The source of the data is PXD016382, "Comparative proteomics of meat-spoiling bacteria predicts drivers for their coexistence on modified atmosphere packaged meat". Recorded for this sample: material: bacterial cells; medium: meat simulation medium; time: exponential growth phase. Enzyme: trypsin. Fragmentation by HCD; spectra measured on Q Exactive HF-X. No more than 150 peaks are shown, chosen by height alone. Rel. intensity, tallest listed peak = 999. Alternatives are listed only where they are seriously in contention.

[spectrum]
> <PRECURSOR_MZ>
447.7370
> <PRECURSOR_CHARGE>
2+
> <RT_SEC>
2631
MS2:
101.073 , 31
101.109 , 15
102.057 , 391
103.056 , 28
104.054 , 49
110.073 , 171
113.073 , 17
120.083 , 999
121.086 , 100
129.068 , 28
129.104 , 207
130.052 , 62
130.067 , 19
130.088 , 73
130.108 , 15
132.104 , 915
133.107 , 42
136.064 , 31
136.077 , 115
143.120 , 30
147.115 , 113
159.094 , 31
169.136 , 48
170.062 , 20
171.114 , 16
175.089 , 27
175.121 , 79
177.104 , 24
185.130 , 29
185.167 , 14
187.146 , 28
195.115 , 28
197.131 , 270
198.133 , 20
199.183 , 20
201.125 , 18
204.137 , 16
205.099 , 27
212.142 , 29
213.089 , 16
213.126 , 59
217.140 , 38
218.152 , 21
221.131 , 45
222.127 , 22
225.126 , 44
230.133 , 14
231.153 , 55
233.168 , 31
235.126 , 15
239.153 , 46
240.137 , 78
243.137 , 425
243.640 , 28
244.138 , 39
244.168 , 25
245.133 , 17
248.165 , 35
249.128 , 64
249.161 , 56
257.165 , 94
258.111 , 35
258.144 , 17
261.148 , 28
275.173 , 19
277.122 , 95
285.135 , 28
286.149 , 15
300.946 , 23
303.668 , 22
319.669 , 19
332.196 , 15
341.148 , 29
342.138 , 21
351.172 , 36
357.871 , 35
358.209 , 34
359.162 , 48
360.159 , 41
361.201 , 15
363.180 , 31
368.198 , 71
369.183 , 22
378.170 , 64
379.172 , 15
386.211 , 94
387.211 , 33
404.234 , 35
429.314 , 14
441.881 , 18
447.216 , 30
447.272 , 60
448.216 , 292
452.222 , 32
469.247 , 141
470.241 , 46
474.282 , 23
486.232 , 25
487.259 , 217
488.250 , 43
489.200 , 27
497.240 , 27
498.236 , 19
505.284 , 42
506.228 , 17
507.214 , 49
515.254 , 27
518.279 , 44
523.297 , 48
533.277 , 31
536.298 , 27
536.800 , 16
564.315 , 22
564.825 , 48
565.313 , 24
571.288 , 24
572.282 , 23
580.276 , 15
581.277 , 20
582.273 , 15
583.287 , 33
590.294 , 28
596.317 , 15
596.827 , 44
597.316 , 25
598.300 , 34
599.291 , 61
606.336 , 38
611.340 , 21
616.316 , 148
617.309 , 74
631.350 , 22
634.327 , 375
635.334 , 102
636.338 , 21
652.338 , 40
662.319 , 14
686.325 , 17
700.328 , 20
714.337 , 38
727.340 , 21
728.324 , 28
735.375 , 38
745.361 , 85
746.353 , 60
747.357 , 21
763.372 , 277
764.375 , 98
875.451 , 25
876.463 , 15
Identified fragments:
m/z 132.104: y1+
m/z 261.148: y2+
m/z 257.165: b2+
m/z 386.211: b3+
m/z 487.259: b4+
m/z 634.327: b5+
m/z 763.372: b6+
m/z 243.137: y2-H2O+
m/z 239.153: b2-H2O+
m/z 240.137: b2-NH3+
m/z 368.198: b3-H2O+
m/z 369.183: b3-NH3+
m/z 469.247: b4-H2O+
m/z 235.126: b4-H2O++
m/z 616.316: b5-H2O+
m/z 617.309: b5-NH3+
m/z 745.361: b6-H2O+
m/z 746.353: b6-NH3+
m/z 101.109: a1+
m/z 358.209: a3+
m/z 606.336: a5+
m/z 735.375: a6+
m/z 221.131: internal TF-CO
m/z 249.128: internal TF
m/z 258.111: internal QE
m/z 277.122: internal FE
m/z 341.148: internal QET-H2O
m/z 359.162: internal QET
m/z 360.159: internal ETF-H2O
m/z 378.170: internal ETF
m/z 506.228: internal QETF
m/z 507.214: internal ETFE
m/z 101.073: imm. Q
m/z 102.057: imm. E
m/z 120.083: imm. F
m/z 121.086: imm. F isotope
m/z 133.107: y1+ isotope
m/z 244.138: y2-H2O+ isotope
m/z 379.172: internal ETF isotope
m/z 387.211: b3+ isotope
m/z 635.334: b5+ isotope
m/z 636.338: b5+ 2nd isotope
m/z 747.357: b6-NH3+ isotope
m/z 764.375: b6+ isotope
What it could be:
1. KQETFEI	confident
Mods: none
Chemical formula: C40H63N9O14
Monoisotopic mass: 893.4494 Da
Mass error: +11.2 ppm
Observed mass: 893.459 Da
Order not shown by the fragments: K1-Q2